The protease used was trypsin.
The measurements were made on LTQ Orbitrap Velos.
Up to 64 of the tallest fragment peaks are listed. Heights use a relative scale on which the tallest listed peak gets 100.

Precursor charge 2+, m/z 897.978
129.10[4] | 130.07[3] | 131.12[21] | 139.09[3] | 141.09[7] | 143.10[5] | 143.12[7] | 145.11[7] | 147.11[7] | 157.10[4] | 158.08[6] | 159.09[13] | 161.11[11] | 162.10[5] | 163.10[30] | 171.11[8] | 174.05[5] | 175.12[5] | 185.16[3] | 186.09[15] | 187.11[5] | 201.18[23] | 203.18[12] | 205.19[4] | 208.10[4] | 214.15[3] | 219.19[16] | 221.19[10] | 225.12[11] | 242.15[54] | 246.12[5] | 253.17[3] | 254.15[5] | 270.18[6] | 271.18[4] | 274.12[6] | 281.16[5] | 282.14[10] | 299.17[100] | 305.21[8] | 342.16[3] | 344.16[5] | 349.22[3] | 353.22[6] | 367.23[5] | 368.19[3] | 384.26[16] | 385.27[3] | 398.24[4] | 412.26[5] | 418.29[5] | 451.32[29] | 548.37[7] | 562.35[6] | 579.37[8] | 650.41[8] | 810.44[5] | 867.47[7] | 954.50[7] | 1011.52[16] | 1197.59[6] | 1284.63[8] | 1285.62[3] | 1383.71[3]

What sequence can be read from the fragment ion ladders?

The uncharged mass of the precursor at m/z 897.978 (2+) is 1793.941 Da.

y fragments, read from the C-terminus, starting with one water and one proton (19.018):
y1 451.32: +432.30 = K(+304.21)
y2 579.37: +128.05 = Q
y3 650.41: +71.04 = A
y4 810.44: +160.03 = C(+57.02)
y5 867.47: +57.03 = G
y6 954.50: +87.03 = S
y7 1011.52: +57.02 = G
y8 1197.59: +186.07 = W
y9 1284.63: +87.04 = S
y10 1383.71: +99.08 = V
Delta (MH+ - last y): 411.24 = a gap of unknown composition

b series, read from the N-terminus, beginning at a proton (1.007):
b2 242.15: +241.14 = a mass that would fit L/I + Q
b3 299.17: +57.02 = G
b4 412.26: +113.09 = L/I

What the steps support is [241.14 Da]GLVSWGSGC(+57.02)AQK(+304.21); they leave the rest open. Each L may be isoleucine.

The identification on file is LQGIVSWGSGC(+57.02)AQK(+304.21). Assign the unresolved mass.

241.14 Da is LQ, whose residues add up to 241.143.
Its calculated mass is 1793.940 Da, and the precursor gives 1793.941.

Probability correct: 0.99
Marked peaks: {"int(GI-CO)": 143.12, "imm. W": 159.09, "int(GI)": 171.11, "int(QG)": 186.09, "int(VS)": 187.11, "a2+": 214.15, "b2-NH3+": 225.12, "b2+": 242.15, "int(SW-CO)": 246.12, "int(GIV)": 270.18, "a3+": 271.18, "int(SW)": 274.12, "b3-H2O+": 281.16, "b3-NH3+": 282.14, "b3+": 299.17, "whole tag": 305.21, "a4+": 384.26, "int(QGIV)": 398.24, "b4+": 412.26, "y1+": 451.32, "y2-NH3+": 562.35, "y2+": 579.37, "y3+": 650.41, "y4+": 810.44, "y5+": 867.47, "y6+": 954.50, "y7+": 1011.52, "y8+": 1197.59, "y9+": 1284.63, "y10+": 1383.71}